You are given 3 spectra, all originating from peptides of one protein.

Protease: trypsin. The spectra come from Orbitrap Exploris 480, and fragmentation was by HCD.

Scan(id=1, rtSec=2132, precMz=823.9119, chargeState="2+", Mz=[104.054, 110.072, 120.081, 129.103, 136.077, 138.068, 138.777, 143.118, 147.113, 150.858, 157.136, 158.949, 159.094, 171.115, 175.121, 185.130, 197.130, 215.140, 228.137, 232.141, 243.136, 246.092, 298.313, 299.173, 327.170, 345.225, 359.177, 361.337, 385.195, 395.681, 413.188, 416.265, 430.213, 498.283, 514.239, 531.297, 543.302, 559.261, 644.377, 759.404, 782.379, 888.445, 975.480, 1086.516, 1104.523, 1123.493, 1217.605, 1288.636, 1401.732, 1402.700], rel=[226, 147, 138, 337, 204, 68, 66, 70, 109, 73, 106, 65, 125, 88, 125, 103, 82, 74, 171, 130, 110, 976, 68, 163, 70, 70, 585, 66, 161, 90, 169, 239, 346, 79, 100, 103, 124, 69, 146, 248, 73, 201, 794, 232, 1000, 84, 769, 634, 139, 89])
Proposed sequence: MNLALESEDLDALGR
Match probability: 0.99
What each peak is: 1104.523 -> y10, 246.092 -> b2, 975.480 -> y9, 1217.605 -> y11, 1288.636 -> y12, 359.177 -> b3, 430.213 -> b4, 759.404 -> y7, 416.265 -> y4, 1086.516 -> y10-H2O, 104.054 -> imm M, 888.445 -> y8, 228.137 -> int(NL), 413.188 -> b4-NH3, 299.173 -> int(NLA), 644.377 -> y6, 1401.732 -> y13, 232.141 -> y2, 175.121 -> y1, 543.302 -> b5, 243.136 -> int(LE), 157.136 -> int(LA-CO), 531.297 -> y5, 185.130 -> int(LA), 171.115 -> int(LG), 215.140 -> int(LE-CO), 143.118 -> int(LG-CO), 345.225 -> y3

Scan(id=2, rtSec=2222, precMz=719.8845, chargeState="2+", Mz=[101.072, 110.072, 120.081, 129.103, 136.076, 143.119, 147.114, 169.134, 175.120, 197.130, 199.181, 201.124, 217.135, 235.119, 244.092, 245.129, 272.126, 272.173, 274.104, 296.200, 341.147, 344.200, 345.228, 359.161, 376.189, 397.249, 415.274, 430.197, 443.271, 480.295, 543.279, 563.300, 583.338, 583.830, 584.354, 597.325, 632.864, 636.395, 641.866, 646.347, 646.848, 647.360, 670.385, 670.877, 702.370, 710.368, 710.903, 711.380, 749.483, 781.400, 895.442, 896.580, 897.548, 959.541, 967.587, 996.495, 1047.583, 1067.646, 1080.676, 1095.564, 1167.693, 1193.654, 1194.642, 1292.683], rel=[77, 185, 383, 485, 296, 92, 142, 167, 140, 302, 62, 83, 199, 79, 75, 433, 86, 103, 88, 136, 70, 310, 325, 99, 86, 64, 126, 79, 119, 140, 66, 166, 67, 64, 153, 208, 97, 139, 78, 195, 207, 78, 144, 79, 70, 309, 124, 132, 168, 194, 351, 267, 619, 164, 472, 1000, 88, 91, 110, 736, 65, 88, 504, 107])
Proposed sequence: FPVVTNAFGSFPR
Match probability: 0.99
What each peak is: 996.495 -> y9, 1095.564 -> y10, 1194.642 -> y11, 245.129 -> b2, 120.081 -> imm F, 895.442 -> y8, 344.200 -> b3, 710.368 -> y6, 197.130 -> int(PV), 646.848 -> y12^2 M+1, 217.135 -> a2, 646.347 -> y12^2, 781.400 -> y7, 169.134 -> int(PV-CO), 563.300 -> y5, 175.120 -> y1, 296.200 -> int(PVV), 711.380 -> b7-H2O, 415.274 -> a4, 443.271 -> b4, 272.173 -> y2, 201.124 -> int(VT), 397.249 -> int(PVVT)

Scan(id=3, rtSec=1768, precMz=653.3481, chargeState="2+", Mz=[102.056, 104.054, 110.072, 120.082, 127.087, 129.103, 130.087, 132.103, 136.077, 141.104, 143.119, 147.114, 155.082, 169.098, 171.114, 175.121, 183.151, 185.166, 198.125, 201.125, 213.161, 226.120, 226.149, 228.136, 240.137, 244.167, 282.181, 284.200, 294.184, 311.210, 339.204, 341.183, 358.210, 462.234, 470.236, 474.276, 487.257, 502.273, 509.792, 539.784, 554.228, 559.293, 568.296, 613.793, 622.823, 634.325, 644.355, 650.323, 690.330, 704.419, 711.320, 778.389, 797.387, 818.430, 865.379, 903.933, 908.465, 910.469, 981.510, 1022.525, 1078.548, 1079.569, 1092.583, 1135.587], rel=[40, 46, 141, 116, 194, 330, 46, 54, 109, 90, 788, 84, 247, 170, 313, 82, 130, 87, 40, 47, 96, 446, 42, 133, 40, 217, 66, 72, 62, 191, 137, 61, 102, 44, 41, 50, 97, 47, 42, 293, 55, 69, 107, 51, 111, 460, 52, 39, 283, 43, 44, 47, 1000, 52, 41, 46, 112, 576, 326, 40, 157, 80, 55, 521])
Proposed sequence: AVGPALYFENPK
Match probability: 0.99
What each peak is: 797.387 -> y6, 143.119 -> a2, 910.469 -> y7, 1135.587 -> y10, 634.325 -> y5, 226.120 -> int(GPA), 129.103 -> y1-H2O, 981.510 -> y8, 171.114 -> b2, 539.784 -> y9^2, 155.082 -> int(GP), 244.167 -> y2, 127.087 -> int(GP-CO), 169.098 -> int(PA), 339.204 -> int(GPAL), 228.136 -> b3, 120.082 -> imm F, 136.077 -> imm Y, 568.296 -> y10^2, 358.210 -> y3, 487.257 -> y4, 141.104 -> int(PA-CO), 147.114 -> y1, 559.293 -> y10-H2O^2, 282.181 -> int(PAL), 341.183 -> y3-NH3, 554.228 -> int(YFEN), 130.087 -> y1-NH3, 102.056 -> imm E

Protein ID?
Menaquinone biosynthesis decarboxylase (C3Y92_10255, A0A4P6HLL4, Solidesulfovibrio carbinolicus).

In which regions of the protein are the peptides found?
AVGPALYFENPK (42-53), FPVVTNAFGSFPR (57-69), MNLALESEDLDALGR (70-84).

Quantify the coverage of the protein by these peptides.
Coverage by residue: 40 of 481 (8%).